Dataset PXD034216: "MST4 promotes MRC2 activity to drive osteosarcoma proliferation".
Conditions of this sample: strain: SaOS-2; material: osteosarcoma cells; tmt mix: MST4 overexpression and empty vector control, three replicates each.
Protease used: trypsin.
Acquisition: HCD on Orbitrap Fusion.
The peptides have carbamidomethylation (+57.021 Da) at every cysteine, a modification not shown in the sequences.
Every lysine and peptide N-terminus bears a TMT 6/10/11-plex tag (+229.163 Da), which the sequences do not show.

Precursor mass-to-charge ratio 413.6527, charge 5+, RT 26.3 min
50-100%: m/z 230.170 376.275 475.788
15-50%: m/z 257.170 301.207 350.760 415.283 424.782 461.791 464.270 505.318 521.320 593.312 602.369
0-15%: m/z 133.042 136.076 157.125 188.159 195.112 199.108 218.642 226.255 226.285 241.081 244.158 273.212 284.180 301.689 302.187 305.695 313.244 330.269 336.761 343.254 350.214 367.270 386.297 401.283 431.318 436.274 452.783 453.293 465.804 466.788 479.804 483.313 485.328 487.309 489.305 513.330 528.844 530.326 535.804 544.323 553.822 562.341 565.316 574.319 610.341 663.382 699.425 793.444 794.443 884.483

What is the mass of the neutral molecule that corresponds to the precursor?
2063.227 Da [(m/z − 1.00728) × 5].

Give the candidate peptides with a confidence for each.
{"LKEEEEDKK": "99%"}

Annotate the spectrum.
y_1: 376.275
y_2++: 367.270
y_3++: 424.782
y_4++: 489.305
y_5++: 553.822
b_1: 343.254
b_2++: 350.760
b_3++: 415.283
b_4++: 479.804
b_5++: 544.323
b_5-NH3++: 535.804
tag ion: 230.170